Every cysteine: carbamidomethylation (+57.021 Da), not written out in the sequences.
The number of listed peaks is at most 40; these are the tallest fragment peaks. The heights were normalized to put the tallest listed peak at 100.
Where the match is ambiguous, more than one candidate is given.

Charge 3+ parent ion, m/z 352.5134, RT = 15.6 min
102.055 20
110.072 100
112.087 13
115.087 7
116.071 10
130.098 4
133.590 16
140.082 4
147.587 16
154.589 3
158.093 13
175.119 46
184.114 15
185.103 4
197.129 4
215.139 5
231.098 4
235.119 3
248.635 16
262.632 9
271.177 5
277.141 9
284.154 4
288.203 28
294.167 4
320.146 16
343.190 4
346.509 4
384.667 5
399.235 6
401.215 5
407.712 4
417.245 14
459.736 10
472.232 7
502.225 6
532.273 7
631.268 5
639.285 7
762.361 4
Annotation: 175.119 y1 +R; 288.203 y2 +I; 417.245 y3 +E; 532.273 y4 +D; 762.361 y6 +TE; 459.736 y7++ +R; 294.167 b2 +HR; 147.587 b2++; 262.632 b4++ +TE; 639.285 b5 +D; 320.146 b5++; 384.667 b6++ +E; 158.093 y1-NH3; 271.177 y2-NH3; 399.235 y3-H2O; 277.141 b2-NH3; 346.509 prec-H2O+++; 231.098 internal TE; 502.225 internal RTED; 102.055 imm(E); 110.072 imm(H); 112.087 imm(R-NH3)
Candidate peptides: {"HRTEDEIR": 0.99}
Modified residues: none
Molecular formula: C42H70N16O16
Precursor mass error: +2.6 ppm
Stretches of unproven order: T3-E4

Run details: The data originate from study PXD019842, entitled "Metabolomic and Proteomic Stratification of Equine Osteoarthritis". organism=Equus caballus. Sample conditions: material: synovial fluid; extract: native (no depletion). The enzyme used for digestion was trypsin. Source instrument: Q Exactive.